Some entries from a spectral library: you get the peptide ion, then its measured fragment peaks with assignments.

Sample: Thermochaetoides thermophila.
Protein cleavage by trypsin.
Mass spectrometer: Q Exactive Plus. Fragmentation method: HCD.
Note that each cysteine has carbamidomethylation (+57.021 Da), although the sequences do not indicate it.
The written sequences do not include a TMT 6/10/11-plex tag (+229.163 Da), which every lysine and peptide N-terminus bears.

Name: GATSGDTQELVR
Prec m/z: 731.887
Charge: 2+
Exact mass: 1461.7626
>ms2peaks
158.092 | 4 "y1-NH3"
173.470 | 6
175.119 | 48 "y1"
230.113 | 4 "TQ internal"
230.170 | 30 "tag ion"
248.180 | 11
257.160 | 10 "y2-NH3"
258.108 | 5 "QE internal"
274.187 | 5 "y2"
287.191 | 13 "b1"
330.233 | 10 "a2"
358.228 | 16 "b2"
370.244 | 5 "y3-NH3"
387.270 | 22 "y3"
401.200 | 7
410.205 | 11
444.270 | 7
459.275 | 16 "b3"
465.229 | 10
474.235 | 6
516.313 | 4 "y4"
529.751 | 5
538.755 | 16
546.308 | 10 "b4"
594.835 | 5
602.370 | 15
603.328 | 6 "b5"
644.374 | 4 "y5"
646.370 | 4
699.728 | 5
700.059 | 4
701.387 | 4
709.054 | 3
709.385 | 7
709.875 | 32
716.885 | 4
717.349 | 5
718.357 | 100 "b6"
722.883 | 29 "precursor-H2O^2+"
723.875 | 5
745.418 | 96 "y6"
798.492 | 9
819.403 | 18 "b7"
860.447 | 4 "y7"
917.465 | 10 "y8"
919.468 | 4 "a8"
922.846 | 5
923.181 | 4
923.511 | 6
947.462 | 18 "b8"
1004.498 | 15 "y9"
1048.510 | 7 "a9"
1076.504 | 50 "b9"
1105.547 | 18 "y10"
1176.582 | 11 "y11"
1189.587 | 24 "b10"
1233.605 | 20
1261.613 | 4
1287.623 | 4
1288.647 | 16 "b11"
1290.630 | 8
1304.642 | 20
1305.642 | 66
1308.651 | 60
How sure: 0.99

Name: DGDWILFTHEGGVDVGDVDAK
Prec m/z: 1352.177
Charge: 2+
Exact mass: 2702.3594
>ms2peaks
173.467 | 63
230.170 | 34 "tag ion"
345.196 | 14 "b1"
376.275 | 26 "y1"
397.162 | 5
397.194 | 4
447.311 | 100 "y2"
517.244 | 99 "b3"
562.338 | 20 "y3"
661.406 | 47 "y4"
675.327 | 6 "a4"
676.333 | 6
703.322 | 52 "b4"
715.888 | 4
716.255 | 4
777.440 | 4
788.412 | 22 "a5"
815.415 | 4
816.406 | 67 "b5"
816.753 | 4
824.420 | 4
833.455 | 29 "y6"
901.496 | 12 "a6"
911.479 | 4 "b6-H2O"
929.491 | 65 "b6"
932.523 | 43 "y7"
944.480 | 5 "y16^2+"
1022.490 | 5
1047.550 | 17 "y8"
1076.560 | 36 "b7"
1079.587 | 4
1094.053 | 5
1094.572 | 8
1103.188 | 5
1106.791 | 4
1129.024 | 4 "b19^2+"
1147.614 | 4
1159.596 | 6 "b8-H2O"
1160.596 | 7 "b8-H2O iso1"
1177.612 | 17 "b8"
1181.093 | 8
1181.501 | 5
1203.636 | 9 "y10"
1243.656 | 4
1260.662 | 33 "y11"
1305.070 | 4
1305.968 | 4
1314.671 | 8 "b9"
1328.566 | 6
1343.186 | 7 "precursor-H2O^2+"
1343.675 | 21 "precursor-NH3^2+"
1371.675 | 5
1389.702 | 11 "y12"
1443.701 | 8 "b10"
1526.760 | 17 "y13"
1627.802 | 12 "y14"
1628.826 | 5
1771.812 | 5
1772.854 | 6
1774.862 | 7 "y15"
1888.964 | 6
1931.644 | 11
1944.245 | 4
1968.203 | 4
How sure: 0.99

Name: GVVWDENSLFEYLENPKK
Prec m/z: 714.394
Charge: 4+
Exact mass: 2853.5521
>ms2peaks
120.080 | 19 "immonium F"
136.075 | 11 "immonium Y"
159.091 | 7 "immonium W"
173.466 | 22
184.071 | 5 "NS-H2O internal"
202.082 | 5 "NS internal"
226.081 | 5
230.170 | 10 "tag ion"
245.076 | 9 "DE internal"
249.123 | 5 "FE-CO internal"
277.117 | 17 "FE internal"
277.153 | 4 "YL internal"
295.102 | 4
302.113 | 5 "WD internal"
313.113 | 4
359.118 | 4 "DEN internal"
376.275 | 10 "y1"
386.259 | 16 "b2"
415.795 | 37 "y3^2+"
428.140 | 4
440.180 | 6 "FEY internal"
472.817 | 37 "y4^2+"
485.327 | 53 "b3"
528.830 | 4 "y5-NH3^2+"
537.339 | 43 "y5^2+"
549.773 | 30
558.778 | 23
592.814 | 8
593.880 | 42 "y6^2+"
643.410 | 4 "a4"
657.377 | 7
666.904 | 4 "y7-NH3^2+"
671.407 | 29 "b4"
674.911 | 4
675.411 | 66 "y7^2+"
730.927 | 10 "y8-H2O^2+"
731.427 | 13 "y8-H2O^2+ iso1"
739.435 | 4
739.933 | 60 "y8^2+"
786.433 | 51 "b5"
795.450 | 4
804.957 | 6 "y9-NH3^2+"
812.970 | 8
813.467 | 100 "y9^2+"
830.584 | 19 "y3"
870.008 | 17 "y10^2+"
887.483 | 6 "a6"
913.524 | 12 "y11^2+"
915.475 | 38 "b6"
944.625 | 10 "y4"
970.542 | 4 "y12^2+"
971.048 | 5 "y12^2+ iso1"
1029.517 | 13 "b7"
1073.673 | 9 "y5"
1088.562 | 5
1098.540 | 31 "b8-H2O"
1116.548 | 31 "b8"
1186.755 | 4 "y6"
1211.621 | 5 "b9-H2O"
1212.618 | 7 "b9-H2O iso1"
1229.635 | 14 "b9"
1322.737 | 4
1468.796 | 4
1470.809 | 5
How sure: 0.99

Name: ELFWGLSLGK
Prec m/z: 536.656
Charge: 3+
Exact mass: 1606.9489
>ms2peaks
120.080 | 4 "immonium F"
133.086 | 4
143.118 | 3 "GL-CO internal"
149.045 | 3
159.091 | 12 "immonium W"
167.055 | 8
171.112 | 1 "GL internal"
173.128 | 11 "LS-CO internal"
173.467 | 5
177.112 | 1
183.112 | 2 "LS-H2O internal"
187.086 | 2
201.123 | 4 "LS internal"
223.063 | 2
230.170 | 6 "tag ion"
239.094 | 4
240.134 | 6 "GLS-H2O internal"
244.108 | 1 "WG internal"
258.144 | 2 "GLS internal"
273.694 | 2 "y3^2+"
281.050 | 3
299.061 | 40
344.696 | 3
344.975 | 4
359.028 | 6
359.212 | 5 "b1"
373.206 | 2
376.274 | 11 "y1"
403.224 | 2
415.035 | 14
426.212 | 1
431.736 | 2
432.293 | 4
433.296 | 100 "y2"
444.301 | 2 "a2"
472.296 | 14 "b2"
503.106 | 3
505.318 | 2
530.652 | 1 "precursor-H2O^3+"
531.794 | 2
546.380 | 25 "y3"
559.318 | 2
562.313 | 2
565.333 | 1
591.370 | 5 "a3"
615.405 | 2 "y4-H2O"
618.356 | 3
619.364 | 38 "b3"
632.409 | 1
633.412 | 40 "y4"
634.342 | 1
676.385 | 2
733.407 | 16
746.495 | 3 "y5"
777.449 | 4 "a4"
803.520 | 4 "y6"
805.443 | 19 "b4"
861.463 | 3
862.464 | 69 "b5"
947.555 | 4 "a6"
975.548 | 9 "b6"
1034.583 | 1 "a7"
1044.569 | 16 "b7-H2O"
1062.579 | 6 "b7"
How sure: 0.99

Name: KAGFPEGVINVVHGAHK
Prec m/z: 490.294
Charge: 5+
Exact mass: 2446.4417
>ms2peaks
110.071 | 17 "immonium H"
120.080 | 10 "immonium F"
136.075 | 7
173.466 | 16
175.118 | 10
186.123 | 5 "NV-CO internal"
214.118 | 6 "NV internal"
228.133 | 10 "IN internal"
229.100 | 11
230.169 | 21 "tag ion"
245.076 | 5
248.180 | 29
257.170 | 5 "y2^2+"
284.123 | 6 "PEG internal"
303.177 | 11
321.199 | 6 "y4^2+"
327.202 | 5 "VIN internal"
338.182 | 5
358.246 | 9 "b3^2+"
358.530 | 8
376.274 | 30 "y1"
386.893 | 20
389.728 | 32 "y5^2+"
416.260 | 12
417.782 | 20
431.780 | 53 "b4^2+"
439.227 | 16
439.262 | 18 "y6^2+"
443.752 | 7
444.252 | 9
447.312 | 11
454.257 | 5
482.253 | 5
501.766 | 8
513.333 | 25 "y2"
530.829 | 7
537.291 | 20
544.827 | 31 "b6^2+"
545.818 | 32 "y8^2+"
551.301 | 12
560.395 | 7
570.990 | 7
572.837 | 6
573.338 | 100 "b7^2+"
579.835 | 9
584.369 | 13 "y3"
584.827 | 7
593.298 | 5
593.834 | 7
600.833 | 5
601.338 | 12
602.361 | 15 "y9^2+"
608.875 | 16
622.872 | 28 "b8^2+"
641.392 | 33 "y4"
643.281 | 6
657.376 | 6
660.327 | 20
680.402 | 6 "y11^2+"
708.327 | 11
772.415 | 6
773.412 | 6
778.450 | 19 "y5"
862.553 | 8 "b4"
How sure: 0.99